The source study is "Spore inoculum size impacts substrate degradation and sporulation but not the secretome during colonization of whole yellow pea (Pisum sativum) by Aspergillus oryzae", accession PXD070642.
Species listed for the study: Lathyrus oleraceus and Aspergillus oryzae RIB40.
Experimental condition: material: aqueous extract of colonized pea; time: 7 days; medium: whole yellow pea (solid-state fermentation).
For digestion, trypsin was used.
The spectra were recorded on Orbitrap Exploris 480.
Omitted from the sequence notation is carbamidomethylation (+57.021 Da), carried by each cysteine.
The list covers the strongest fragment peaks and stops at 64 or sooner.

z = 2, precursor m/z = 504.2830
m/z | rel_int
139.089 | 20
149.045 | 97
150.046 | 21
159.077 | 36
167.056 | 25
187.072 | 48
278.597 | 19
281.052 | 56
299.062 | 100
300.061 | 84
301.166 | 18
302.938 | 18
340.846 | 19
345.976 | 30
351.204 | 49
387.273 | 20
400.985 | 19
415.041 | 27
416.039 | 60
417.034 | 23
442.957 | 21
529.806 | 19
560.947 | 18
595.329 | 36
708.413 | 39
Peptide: GELIMIFGK
Confidence: firm
Other candidates: none close
Mods: none | Chemical formula: C47H78N10O12S | Monoisotopic mass: 1006.5521 Da | Mass error: -0.7 ppm | Share of listed intensity explained: 22% | Bond coverage: 4 of 8 | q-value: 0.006 | Organism: Aspergillus oryzae
Fragment annotation:
m/z 351.204: y3
m/z 595.329: y5
m/z 708.413: y6
m/z 187.072: b2
m/z 159.077: a2